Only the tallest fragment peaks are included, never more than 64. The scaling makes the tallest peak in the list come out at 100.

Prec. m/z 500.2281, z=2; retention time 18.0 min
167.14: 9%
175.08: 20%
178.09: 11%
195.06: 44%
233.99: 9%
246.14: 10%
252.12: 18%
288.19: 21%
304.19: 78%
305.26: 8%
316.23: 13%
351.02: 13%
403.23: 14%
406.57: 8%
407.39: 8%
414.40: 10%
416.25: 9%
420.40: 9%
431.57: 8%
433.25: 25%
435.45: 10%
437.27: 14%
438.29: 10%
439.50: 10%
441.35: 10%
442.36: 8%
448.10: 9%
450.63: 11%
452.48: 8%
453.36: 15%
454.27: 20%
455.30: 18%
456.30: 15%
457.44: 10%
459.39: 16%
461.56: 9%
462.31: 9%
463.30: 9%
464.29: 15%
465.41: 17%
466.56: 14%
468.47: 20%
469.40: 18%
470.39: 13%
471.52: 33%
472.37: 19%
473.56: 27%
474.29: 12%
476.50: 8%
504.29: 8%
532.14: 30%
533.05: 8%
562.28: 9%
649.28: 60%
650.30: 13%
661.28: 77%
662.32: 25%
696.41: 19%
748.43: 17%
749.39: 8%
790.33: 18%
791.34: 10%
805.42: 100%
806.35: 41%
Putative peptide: GHGVSEEER
Estimated probability: 0.99
Monoisotopic mass: 998.4417 Da
Precursor mass error: -0.1 ppm
Cleavages seen: 7 of 8
From protein: pyruvate, phosphate dikinase (TCDM_00696, V5BBD4)
Precursor neutral mass: 998.442 Da
Annotation: a_2 (167.14) | y_1 (175.08) | b_2 (195.06) | b_3 (252.12) | y_2 (304.19) | y_7^2 (403.23) | y_3-NH3 (416.25) | y_3 (433.25) | y_4 (562.28) | y_5 (649.28) | y_5+i (650.30) | b_7 (696.41) | y_6 (748.43) | y_6+i (749.39) | y_7 (805.42) | y_7+i (806.35)

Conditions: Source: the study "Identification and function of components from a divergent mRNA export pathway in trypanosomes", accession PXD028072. The sample was sourced from Trypanosoma cruzi Dm28c. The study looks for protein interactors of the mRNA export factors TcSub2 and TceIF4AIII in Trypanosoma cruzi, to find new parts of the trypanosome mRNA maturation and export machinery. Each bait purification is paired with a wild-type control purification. Conditions of this sample: strain: Dm28c; treatment: pull-down bait TcSub2. Digest: trypsin. The instrument used was LTQ Orbitrap XL ETD. MS2 resolution: low (0.5 m/z tolerance).